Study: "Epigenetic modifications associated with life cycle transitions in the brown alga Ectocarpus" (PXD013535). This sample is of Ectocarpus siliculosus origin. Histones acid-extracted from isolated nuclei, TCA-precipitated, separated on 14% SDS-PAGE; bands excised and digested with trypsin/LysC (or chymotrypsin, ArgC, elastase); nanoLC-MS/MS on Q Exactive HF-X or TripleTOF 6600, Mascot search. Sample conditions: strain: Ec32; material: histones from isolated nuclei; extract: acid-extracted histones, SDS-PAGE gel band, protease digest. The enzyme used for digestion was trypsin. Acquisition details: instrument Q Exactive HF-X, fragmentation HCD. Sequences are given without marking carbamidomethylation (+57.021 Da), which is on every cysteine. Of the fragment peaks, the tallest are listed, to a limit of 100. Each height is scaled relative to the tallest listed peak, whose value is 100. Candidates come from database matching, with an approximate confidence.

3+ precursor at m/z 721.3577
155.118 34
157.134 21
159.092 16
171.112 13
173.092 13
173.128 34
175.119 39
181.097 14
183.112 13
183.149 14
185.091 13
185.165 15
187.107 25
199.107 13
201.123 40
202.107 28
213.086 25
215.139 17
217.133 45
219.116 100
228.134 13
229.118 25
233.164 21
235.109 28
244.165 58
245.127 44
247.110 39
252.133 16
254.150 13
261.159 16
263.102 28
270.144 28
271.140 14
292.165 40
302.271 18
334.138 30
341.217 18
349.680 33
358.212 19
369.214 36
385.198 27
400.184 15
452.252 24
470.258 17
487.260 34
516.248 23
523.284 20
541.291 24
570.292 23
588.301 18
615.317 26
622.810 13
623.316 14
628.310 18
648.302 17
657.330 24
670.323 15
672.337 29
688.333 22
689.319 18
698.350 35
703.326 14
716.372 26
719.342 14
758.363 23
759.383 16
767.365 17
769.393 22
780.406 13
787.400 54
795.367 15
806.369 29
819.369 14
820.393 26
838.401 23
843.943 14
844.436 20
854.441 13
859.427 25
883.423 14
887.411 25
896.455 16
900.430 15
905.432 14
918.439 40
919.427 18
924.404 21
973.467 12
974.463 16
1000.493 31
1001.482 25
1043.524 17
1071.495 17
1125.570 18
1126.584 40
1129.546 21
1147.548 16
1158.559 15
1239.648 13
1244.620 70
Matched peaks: y2 = 244.165 | y4 = 570.292 | y5 = 657.330 | y6 = 758.363 | y7 = 887.411 | y8 = 1000.493 | y10 = 1244.620 | y10^2 = 622.810 | y11^2 = 688.333 | y15^2 = 859.427 | b2 = 247.110 | b5 = 516.248 | b6 = 615.317 | b7 = 716.372 | b8 = 787.400 | b9 = 918.439 | y9-H2O = 1129.546 | b2-CH4SO = 183.112 | b5-CH4SO = 452.252 | b7-H2O = 698.350 | b8-H2O = 769.393 | b9-CH4SO = 854.441 | b9-H2O = 900.430 | a2 = 219.116 | PTA-H2O internal = 252.133 | PTA internal = 270.144 | PFL internal = 358.212 | VPTA internal = 369.214 | PTAVT internal = 470.258 | PFLET internal = 588.301 | y10^2+i = 623.316
Best candidate: M[Oxidation]VPTAVTAMPFLETSYYKP - 99%
Modifications: oxidation on M1 | Chemical formula: C100H152N20O29S2 | Precursor mass error: +1.7 ppm | Share of listed intensity explained: 38% | Backbone bonds with an ion: 13 of 18 | Taxon: Ectocarpus siliculosus | Observed mass: 2161.051 Da | Residues the ladder does not order: M1-V2, P3-T4, P10-F11, K18-P19